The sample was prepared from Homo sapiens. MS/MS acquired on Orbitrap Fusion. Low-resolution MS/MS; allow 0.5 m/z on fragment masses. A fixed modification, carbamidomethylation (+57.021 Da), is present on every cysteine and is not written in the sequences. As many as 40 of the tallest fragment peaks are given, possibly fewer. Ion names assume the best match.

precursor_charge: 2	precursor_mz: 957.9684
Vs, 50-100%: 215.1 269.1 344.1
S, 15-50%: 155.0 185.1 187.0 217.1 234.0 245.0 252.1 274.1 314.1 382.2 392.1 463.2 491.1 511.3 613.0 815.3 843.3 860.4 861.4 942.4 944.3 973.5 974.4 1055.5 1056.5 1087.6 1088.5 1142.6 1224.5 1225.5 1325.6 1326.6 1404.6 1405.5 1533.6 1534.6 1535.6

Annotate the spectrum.
155.0,y1
187.0,a2
215.1,b2
252.1,y2-NH3
269.1,y2
344.1,b3
382.2,y3
463.2,a4
491.1,b4
511.3,y4
613.0,y10(2+)
843.3,y7-NH3
860.4,y7
861.4,y7 M+1
942.4,b8
973.5,y8
974.4,y8 M+1
1055.5,b9
1087.6,y9
1088.5,y9 M+1
1142.6,b10
1224.5,y10
1225.5,y10 M+1
1325.6,y11
1326.6,y11 M+1
1404.6,b12
1533.6,b13
1534.6,b13 M+1

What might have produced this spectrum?
VDEFVTHNLSFDEINK(+8.01)
Match probability: 0.99